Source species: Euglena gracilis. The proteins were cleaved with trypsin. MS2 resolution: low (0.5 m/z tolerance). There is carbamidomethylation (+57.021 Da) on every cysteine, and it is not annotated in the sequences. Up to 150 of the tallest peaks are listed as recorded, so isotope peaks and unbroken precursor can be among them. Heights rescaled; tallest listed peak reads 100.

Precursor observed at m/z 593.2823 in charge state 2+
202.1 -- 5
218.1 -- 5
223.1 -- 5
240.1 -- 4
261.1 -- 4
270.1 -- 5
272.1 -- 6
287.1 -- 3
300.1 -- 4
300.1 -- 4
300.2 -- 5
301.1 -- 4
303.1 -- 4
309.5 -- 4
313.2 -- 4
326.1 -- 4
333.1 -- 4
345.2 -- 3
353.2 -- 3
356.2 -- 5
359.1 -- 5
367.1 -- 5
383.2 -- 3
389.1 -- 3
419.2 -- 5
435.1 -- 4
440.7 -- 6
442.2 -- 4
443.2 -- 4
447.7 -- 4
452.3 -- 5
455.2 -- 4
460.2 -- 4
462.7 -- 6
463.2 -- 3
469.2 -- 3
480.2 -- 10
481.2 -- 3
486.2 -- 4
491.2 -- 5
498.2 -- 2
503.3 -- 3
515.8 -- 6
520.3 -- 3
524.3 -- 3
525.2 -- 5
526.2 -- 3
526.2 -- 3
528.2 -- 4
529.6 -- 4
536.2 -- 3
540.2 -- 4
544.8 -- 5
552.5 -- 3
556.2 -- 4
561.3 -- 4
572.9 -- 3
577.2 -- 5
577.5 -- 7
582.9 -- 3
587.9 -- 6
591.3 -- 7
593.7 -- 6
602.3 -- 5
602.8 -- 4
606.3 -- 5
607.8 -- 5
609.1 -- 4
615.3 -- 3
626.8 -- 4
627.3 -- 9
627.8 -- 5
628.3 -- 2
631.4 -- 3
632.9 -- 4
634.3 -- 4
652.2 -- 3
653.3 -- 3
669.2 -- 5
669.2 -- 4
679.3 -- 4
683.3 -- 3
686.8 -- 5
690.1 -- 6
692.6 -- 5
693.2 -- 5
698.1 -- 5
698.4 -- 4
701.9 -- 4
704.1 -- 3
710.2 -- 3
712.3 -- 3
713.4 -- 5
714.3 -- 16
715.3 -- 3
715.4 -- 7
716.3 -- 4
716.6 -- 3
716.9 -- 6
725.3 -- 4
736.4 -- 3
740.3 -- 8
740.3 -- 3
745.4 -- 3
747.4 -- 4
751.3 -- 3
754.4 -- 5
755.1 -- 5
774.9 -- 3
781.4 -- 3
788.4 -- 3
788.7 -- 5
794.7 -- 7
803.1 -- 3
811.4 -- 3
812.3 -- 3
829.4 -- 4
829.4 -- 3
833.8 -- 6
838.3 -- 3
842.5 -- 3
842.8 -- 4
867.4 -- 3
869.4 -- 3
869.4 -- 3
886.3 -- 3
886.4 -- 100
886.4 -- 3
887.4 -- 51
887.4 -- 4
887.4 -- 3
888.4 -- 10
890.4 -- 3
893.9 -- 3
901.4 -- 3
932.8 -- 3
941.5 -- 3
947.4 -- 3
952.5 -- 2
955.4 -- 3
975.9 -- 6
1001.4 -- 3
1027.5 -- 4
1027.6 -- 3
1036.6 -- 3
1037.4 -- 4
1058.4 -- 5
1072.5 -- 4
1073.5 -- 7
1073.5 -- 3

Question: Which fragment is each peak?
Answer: 218.1 y2+, 333.1 y3+, 480.2 y4+, 627.3 y5+, 714.3 y6+, 829.4 y7+, 886.4 y8+, 1072.5 y9+, 300.2 b2+, 481.2 y4+ 13C, 715.3 y6+ 13C

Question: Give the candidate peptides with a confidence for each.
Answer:
#1 LWGDSFFDAK, high, 99%